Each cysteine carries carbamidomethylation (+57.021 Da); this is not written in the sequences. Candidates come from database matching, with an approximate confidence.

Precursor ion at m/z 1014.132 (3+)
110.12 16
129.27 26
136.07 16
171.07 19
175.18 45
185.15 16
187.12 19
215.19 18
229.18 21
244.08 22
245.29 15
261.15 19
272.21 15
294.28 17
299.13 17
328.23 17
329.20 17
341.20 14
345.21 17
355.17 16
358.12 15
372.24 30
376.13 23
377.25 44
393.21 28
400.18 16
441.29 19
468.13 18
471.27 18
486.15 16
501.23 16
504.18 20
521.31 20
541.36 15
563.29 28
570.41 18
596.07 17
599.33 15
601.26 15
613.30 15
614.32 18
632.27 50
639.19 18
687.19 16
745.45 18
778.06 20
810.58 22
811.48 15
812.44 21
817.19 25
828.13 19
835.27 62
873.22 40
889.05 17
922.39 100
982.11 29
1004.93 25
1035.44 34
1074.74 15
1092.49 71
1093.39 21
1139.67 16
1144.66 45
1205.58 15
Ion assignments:
mz,ion
175.18,y1 +R
377.25,y3 +SD
563.29,y5 +AD
835.27,y8 +GSQ
922.39,y9 +S
1035.44,y10 +I
1092.49,y11 +G
1205.58,y12 +L
261.15,b2 +ME
376.13,b3 +D
504.18,b4 +Q
632.27,b5 +Q
745.45,b6 +L
1144.66,b10
1139.67,y22-18^2+
358.12,b3-18
486.15,b4-18
614.32,b5-18
1093.39,y11 M+1
Best hit: MEDQQLQTLGEVM[+15.9949]TNTLGISGSQADSDR (prob. 99%)
Modifications: oxidation on M13
Elemental formula: C121H202N36O51S2
Calculated monoisotopic mass: 3039.3761 Da
Explained intensity: 43%
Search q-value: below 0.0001
Measured neutral mass: 3039.374 Da
Order taken from the database: M1-E2, Q7-G10, E11-T16, G21-Q23, A24-D25, S26-D27

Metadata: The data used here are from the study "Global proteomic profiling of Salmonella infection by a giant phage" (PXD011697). Sample conditions: organism: Salmonella enterica serovar Typhimurium; material: cells; medium: M9CA medium with glucose. Proteolysis: trypsin. What were the spectra measured on? Orbitrap Fusion Lumos. Fragments were measured at unit resolution, so match them within 0.5 m/z.